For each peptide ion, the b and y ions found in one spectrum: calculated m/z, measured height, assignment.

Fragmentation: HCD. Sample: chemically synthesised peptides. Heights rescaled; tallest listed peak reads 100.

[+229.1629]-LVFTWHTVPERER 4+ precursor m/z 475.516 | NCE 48
175.119 24 y1
197.107 2 y4+++
230.635 5 y3++
295.156 1 y4++
304.162 9 y2
343.254 100 b1
343.683 22 y5++
393.217 5 y6++
442.323 75 b2
443.741 6 y7++
460.263 3 y3
589.391 23 b3
686.358 10 y5
690.439 6 b4
785.426 1 y6
886.474 2 y7

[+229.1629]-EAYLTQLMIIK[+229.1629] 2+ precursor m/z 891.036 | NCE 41
359.213 78 b1
376.276 75 y1
430.250 86 b2
489.360 48 y2
593.313 100 b3
602.444 27 y3
706.397 56 b4
733.484 23 y4
807.445 36 b5
846.568 14 y5
935.504 51 b6
974.627 5 y6
1048.588 34 b7
1075.675 9 y7
1179.628 18 b8
1188.759 3 y8
1292.712 4 b9
1351.822 1 y9
1405.796 1 b10
1422.859 1 y10

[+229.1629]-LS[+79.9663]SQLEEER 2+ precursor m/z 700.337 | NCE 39
175.119 100 y1
304.162 90 y2
343.254 37 b1
433.204 28 y3
510.253 1 b2
562.247 7 y4
675.331 7 y5
725.343 7 b4
803.389 3 y6
838.427 2 b5
890.421 12 y7
967.470 2 b6
1096.512 1 b7

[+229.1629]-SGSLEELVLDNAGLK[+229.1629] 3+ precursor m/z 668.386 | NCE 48
317.202 6 b1
374.224 3 b2
376.276 50 y1
461.256 29 b3
489.360 11 y2
546.381 32 y3
574.340 32 b4
617.418 9 y4
703.382 66 b5
731.461 5 y5
832.425 100 b6
846.488 4 y6
945.509 20 b7

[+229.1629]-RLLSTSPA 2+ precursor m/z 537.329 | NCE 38
187.108 100 y2
274.140 11 y3
350.239 3 b4++
386.271 5 b1
400.763 8 b5++
444.279 23 b6++
492.806 4 b7++
499.355 1 b2
612.439 2 b3
699.471 2 b4
800.519 5 b5
887.551 16 b6

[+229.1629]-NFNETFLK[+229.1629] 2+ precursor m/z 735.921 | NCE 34
344.213 81 b1
376.276 100 y1
489.360 45 y2
491.282 35 b2
605.324 30 b3
636.428 35 y3
734.367 52 b4
737.476 51 y4
835.415 31 b5
866.518 14 y5
980.561 20 y6
982.483 25 b6
1095.567 21 b7
1127.630 15 y7

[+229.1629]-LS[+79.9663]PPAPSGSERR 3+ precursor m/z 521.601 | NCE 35
166.114 24 y2++
175.119 23 y1
302.662 2 y5++
331.220 5 y2
343.254 9 b1
394.704 38 y7++
430.223 2 y8++
478.749 18 y9++
510.253 14 b2
527.275 100 y10++
604.316 4 y5
607.305 3 b3
691.348 4 y6
694.842 1 b11++
775.395 8 b5
788.401 11 y7
859.438 2 y8
1232.576 2 b10

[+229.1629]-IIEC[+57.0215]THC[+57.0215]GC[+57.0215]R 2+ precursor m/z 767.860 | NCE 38
175.119 30 y1
343.254 100 b1
392.171 14 y3
456.338 34 b2
492.263 9 b6++
552.202 10 y4
572.278 15 b7++
585.381 18 b3
689.261 24 y5
745.412 18 b4
790.308 10 y6
846.459 26 b5
950.339 29 y7
983.518 12 b6
1079.382 33 y8
1192.466 66 y9
1360.601 18 b9

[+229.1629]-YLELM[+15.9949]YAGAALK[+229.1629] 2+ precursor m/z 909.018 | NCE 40
376.276 55 y1
393.234 73 b1
489.360 29 y2
506.318 42 b2
560.397 23 y3
631.434 12 y4
635.360 100 b3
688.456 31 y5
748.444 48 b4
759.493 24 y6
895.480 7 b5
922.556 19 y7
1058.543 3 b6
1186.602 2 b8
1257.639 1 b9

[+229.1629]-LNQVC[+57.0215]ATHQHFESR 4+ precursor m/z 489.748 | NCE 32
175.119 9 y1
262.151 23 y2
343.254 17 b1
391.194 8 y3
424.856 5 y10+++
457.297 41 b2
470.723 18 y7++
521.247 15 y8++
538.262 15 y4
556.765 23 y9++
585.356 81 b3
636.781 100 y10++
675.321 27 y5
684.424 11 b4
686.315 11 y11++
803.379 24 y6
940.438 10 y7
1041.486 5 y8
1112.523 2 y9

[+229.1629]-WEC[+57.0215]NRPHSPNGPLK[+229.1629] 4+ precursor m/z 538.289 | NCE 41
293.710 13 y3++
376.276 100 y1
403.864 3 b7+++
416.250 7 b1
432.875 4 b8+++
465.226 2 b9+++
488.237 21 b5++
489.360 66 y2
503.240 2 b10+++
522.247 1 b11+++
536.763 7 b6++
545.292 11 b2
586.413 18 y3
592.293 3 b13+++
605.293 27 b7++
643.434 15 y4
648.809 23 b8++
697.335 2 b9++
705.323 3 b3
754.357 10 b10++
757.477 5 y5
782.867 8 b11++
819.366 3 b4
975.467 2 b5

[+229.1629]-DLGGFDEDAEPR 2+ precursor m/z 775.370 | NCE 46
175.119 54 y1
272.172 100 y2
345.197 60 b1
458.281 10 b2
472.251 21 y4
515.303 12 b3
572.324 23 b4
587.278 4 y5
716.321 6 y6
719.393 7 b5
834.419 19 b6
963.462 3 b7
1078.489 9 b8
1205.543 2 y11

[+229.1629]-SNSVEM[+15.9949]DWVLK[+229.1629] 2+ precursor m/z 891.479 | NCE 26
317.202 10 b1
376.276 100 y1
431.245 10 b2
489.360 40 y2
518.277 10 b3
588.428 10 y3
617.346 20 b4
746.388 30 b5
774.508 70 y4
1008.451 40 b7
1165.612 10 y7
1293.598 20 b9
1406.682 10 b10